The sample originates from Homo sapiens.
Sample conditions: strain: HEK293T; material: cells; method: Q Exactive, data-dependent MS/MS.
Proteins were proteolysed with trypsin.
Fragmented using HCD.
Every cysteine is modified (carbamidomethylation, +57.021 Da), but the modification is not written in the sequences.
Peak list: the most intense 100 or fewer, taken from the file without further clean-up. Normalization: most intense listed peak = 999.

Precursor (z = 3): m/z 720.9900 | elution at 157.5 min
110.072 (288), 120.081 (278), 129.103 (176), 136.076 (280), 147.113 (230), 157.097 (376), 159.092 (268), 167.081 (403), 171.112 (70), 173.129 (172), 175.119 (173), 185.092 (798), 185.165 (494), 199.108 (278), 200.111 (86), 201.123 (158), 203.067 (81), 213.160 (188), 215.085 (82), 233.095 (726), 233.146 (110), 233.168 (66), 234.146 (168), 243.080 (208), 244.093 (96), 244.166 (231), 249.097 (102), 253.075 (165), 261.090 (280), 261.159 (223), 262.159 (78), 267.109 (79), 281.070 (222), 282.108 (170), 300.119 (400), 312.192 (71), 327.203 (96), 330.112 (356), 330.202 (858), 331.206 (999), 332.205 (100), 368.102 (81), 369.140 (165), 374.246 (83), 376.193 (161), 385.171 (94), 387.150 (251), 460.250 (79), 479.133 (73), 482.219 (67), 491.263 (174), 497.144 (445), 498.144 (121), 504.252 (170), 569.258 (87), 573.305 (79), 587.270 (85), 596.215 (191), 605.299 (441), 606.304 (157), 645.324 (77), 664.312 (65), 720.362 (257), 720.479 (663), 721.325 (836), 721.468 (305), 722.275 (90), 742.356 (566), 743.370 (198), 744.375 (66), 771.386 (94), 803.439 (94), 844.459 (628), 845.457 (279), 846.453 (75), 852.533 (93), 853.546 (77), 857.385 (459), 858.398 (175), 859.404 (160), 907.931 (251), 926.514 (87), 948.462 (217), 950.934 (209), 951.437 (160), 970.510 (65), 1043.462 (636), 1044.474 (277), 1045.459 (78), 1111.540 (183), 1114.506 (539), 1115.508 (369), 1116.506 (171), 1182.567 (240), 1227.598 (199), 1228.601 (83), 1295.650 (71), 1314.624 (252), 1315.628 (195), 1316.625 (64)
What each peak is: 175.119 (y1 +R) | 376.193 (y3 +NS) | 504.252 (y4 +Q) | 605.299 (y5 +T) | 742.356 (y6 +H) | 857.385 (y7 +D) | 1043.462 (y8 +W) | 1114.506 (y9 +A) | 1227.598 (y10 +L) | 1314.624 (y11 +S) | 950.934 (y17^2) | 261.090 (b2 +EM) | 243.080 (b2-H2O) | 330.112 (b3-H2O) | 233.095 (a2) | 282.108 (internal PSD-H2O) | 300.119 (internal PSD) | 387.150 (internal SPSD) | 587.270 (internal PSDSLS) | 110.072 (Imm-H) | 159.092 (Imm-W) | 606.304 (y5 M+1) | 951.437 (y17^2 M+1) | 1044.474 (y8 M+1) | 1115.508 (y9 M+1) | 1116.506 (y9 M+2) | 1228.601 (y10 M+1) | 1315.628 (y11 M+1) | 1316.625 (y11 M+2)
Hits:
#1 EMSPSDSLSLAWDHTQNSR, 0.99
Modifications: none
Monoisotopic mass: 2159.9542 Da
Error: -2.8 ppm
Explained intensity: 36%
Bond coverage: 11 of 18
Species: Homo sapiens
Precursor neutral mass: 2159.948 Da